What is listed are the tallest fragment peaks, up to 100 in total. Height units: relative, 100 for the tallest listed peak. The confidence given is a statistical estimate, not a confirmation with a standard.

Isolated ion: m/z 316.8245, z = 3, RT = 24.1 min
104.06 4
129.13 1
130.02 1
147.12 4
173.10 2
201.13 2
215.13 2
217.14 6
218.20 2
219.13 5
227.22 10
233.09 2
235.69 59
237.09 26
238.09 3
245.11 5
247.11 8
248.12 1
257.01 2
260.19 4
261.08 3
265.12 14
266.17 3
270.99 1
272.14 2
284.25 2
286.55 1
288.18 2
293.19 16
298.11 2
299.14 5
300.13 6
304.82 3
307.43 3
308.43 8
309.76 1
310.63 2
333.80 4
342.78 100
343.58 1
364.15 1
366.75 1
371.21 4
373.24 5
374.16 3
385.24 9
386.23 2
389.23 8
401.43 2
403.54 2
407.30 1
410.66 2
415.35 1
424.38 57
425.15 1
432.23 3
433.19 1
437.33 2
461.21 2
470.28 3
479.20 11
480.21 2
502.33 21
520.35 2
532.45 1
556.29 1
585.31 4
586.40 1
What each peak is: y1+ +K 147.12, y3+ +WH 470.28, y3++ 235.69, y4+ +D 585.31, y4++ 293.19, y5++ +V 342.78, y6++ +Y 424.38, b2+ +TY 265.12, b4+ +VD 479.20, b2-H2O+ 247.11, a2+ 237.09, b4+ isotope 480.21, y4+ isotope 586.40
Proposed peptide: TYVDWHK
Probability: 0.99
Mods: none
Theoretical neutral mass: 947.4501 Da
Precursor mass error: +1.6 ppm
Matched intensity: 63%
Cleavages seen: 5 of 6
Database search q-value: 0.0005
Measured neutral mass: 947.452 Da
Order not fixed by the main ion series: W5-H6

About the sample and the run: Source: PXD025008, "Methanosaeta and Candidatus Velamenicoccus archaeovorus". Sample details: run type: fraction series; organism: Methanosaeta and Candidatus Velamenicoccus archaeovorus (enrichment culture); material: cells; medium: methanogenic medium with limonene as carbon source; fraction: gel slice 10. Cleavage enzyme: trypsin. The instrument in this experiment was LTQ Orbitrap Velos; ions were fragmented by CID. Low-resolution MS/MS; allow 0.5 m/z on fragment masses.